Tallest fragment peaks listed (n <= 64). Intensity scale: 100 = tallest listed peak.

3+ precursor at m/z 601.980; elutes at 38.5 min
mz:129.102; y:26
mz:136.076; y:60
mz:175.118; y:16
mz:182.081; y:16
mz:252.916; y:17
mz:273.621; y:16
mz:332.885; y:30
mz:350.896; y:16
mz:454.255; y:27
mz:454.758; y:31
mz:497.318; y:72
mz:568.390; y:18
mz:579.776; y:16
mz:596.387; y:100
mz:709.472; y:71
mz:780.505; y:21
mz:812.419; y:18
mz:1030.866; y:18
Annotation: 182.081 y1 +Y; 497.318 b4; 596.387 b5 +V; 709.472 b6 +I; 780.505 b7 +A; 568.390 a5; 136.076 immonium Y
Proposed sequence: RIQVVIASDESSHLSY (prob. 90%)
Bonds covered: 5 of 15
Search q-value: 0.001
Source protein: Uncharacterized protein YHR127W (YHR127W, P38833)
Protein positions: 228-243
Residues whose order the peaks leave open: R1-V4, S8-S15

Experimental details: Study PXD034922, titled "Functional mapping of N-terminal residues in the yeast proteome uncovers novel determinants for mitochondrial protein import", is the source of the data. Taxonomy: Saccharomyces cerevisiae. Sample details: strain: BY4741; material: cells; genotype: ARD1-protein A tagged; treatment: bait Ard1p (NatA); extract: IgG affinity purification of translating ribosomes (sel-TRAP). Protease: trypsin. MS2 spectra: HCD, acquired on Q Exactive.